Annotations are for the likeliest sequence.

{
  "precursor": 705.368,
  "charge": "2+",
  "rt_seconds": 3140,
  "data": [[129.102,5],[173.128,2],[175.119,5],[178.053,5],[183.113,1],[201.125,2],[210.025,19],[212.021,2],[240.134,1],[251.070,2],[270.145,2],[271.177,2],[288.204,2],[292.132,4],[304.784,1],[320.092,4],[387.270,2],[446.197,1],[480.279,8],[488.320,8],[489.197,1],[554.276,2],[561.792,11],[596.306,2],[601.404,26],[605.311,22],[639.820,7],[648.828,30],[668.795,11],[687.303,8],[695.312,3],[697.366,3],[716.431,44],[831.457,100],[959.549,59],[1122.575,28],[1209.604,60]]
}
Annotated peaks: y1 +R at 175.119, y2 +L at 288.204, y3 +V at 387.270, y4 +T at 488.320, y5 +L at 601.404, y6 +D at 716.431, y7 +D at 831.457, y8 +K at 959.549, y8++ at 480.279, y9 +M(diox) at 1122.575, y9++ at 561.792, y10 +S at 1209.604, y10++ at 605.311, y11++ +S at 648.828, b2 +LS at 201.125, y2-NH3 at 271.177, y10-H2O++ at 596.306, y11-H2O++ at 639.820, b2-H2O at 183.113, b3-H2O at 270.145, a2 at 173.128, SM(diox) internal at 251.070, M(diox)K internal at 292.132
Proposed peptides: {"LSSM(diox)KDDLTVLR": "probable"}
Modifications: dioxidation on M4
Explained intensity: 87%
Bond coverage: 11 of 11
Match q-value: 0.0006
From protein: Betaine lipid synthase (BTA1, Q6DN05)
Position in protein: 24-35
Precursor neutral mass: 1408.721 Da
Order not fixed by the main ion series: none

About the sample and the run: Sampled organism(s): Chlamydomonas reinhardtii. Lipid droplets were isolated from nitrogen-starved Chlamydomonas reinhardtii wild type and two abhd1 insertional knockout mutants. Label-free proteomics compares the LD protein composition between the mutants and wild type, with three replicates each. Recorded for this sample: material: isolated lipid droplets; treatment: nitrogen starvation; genotype: abhd1-1 knockout. The protein sample was treated with trypsin for digestion. The instrument in this experiment was Q Exactive HF.